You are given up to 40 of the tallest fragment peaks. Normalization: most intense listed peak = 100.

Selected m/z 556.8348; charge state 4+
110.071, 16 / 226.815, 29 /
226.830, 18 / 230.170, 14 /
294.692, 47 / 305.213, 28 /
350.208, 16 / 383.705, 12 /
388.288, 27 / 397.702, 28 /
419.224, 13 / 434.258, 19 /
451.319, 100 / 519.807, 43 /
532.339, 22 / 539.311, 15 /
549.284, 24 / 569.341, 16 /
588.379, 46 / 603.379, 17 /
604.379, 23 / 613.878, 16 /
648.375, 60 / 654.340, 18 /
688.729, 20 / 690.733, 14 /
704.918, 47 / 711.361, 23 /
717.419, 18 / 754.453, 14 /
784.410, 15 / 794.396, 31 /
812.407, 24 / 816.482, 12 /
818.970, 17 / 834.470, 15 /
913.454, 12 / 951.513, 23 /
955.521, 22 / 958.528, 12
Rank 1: [TMTpro]-EN[Deamidated]GK[TMTpro]VTGIVEHK[TMTpro]
Est. probability: 0.99
Also possible: none in contention
Chemical formula: C80[13C]21H169N19[15N]6O29
Calculated monoisotopic mass: 2223.3045 Da
Mass error: +2.5 ppm
Bond coverage: 9 of 11
Precursor neutral mass: 2223.310 Da
Order not shown by the fragments: G3-K4, T6-G7
Fragment annotation:
110.071, 16 <immonium H> / 226.815, 29 <unknown> /
226.830, 18 <unknown> / 230.170, 14 <unknown> /
294.692, 47 <y2^2> / 305.213, 28 <whole tag> /
350.208, 16 <y3-H2O^2> / 383.705, 12 <unknown> /
388.288, 27 <unknown> / 397.702, 28 <unknown> /
419.224, 13 <unknown> / 434.258, 19 <b1> /
451.319, 100 <y1> / 519.807, 43 <b4^2> /
532.339, 22 <unknown> / 539.311, 15 <unknown> /
549.284, 24 <b2> / 569.341, 16 <b5^2> /
588.379, 46 <y2> / 603.379, 17 <unknown> /
604.379, 23 <unknown> / 613.878, 16 <unknown> /
648.375, 60 <b7^2> / 654.340, 18 <unknown> /
688.729, 20 <unknown> / 690.733, 14 <unknown> /
704.918, 47 <b8^2> / 711.361, 23 <unknown> /
717.419, 18 <y3> / 754.453, 14 <b9^2> /
784.410, 15 <unknown> / 794.396, 31 <unknown> /
812.407, 24 <unknown> / 816.482, 12 <y4> /
818.970, 17 <b10^2> / 834.470, 15 <unknown> /
913.454, 12 <unknown> / 951.513, 23 <unknown> /
955.521, 22 <unknown> / 958.528, 12 <unknown>

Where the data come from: Enzymatic digestion was performed using trypsin. MS instrument: Orbitrap Fusion Lumos.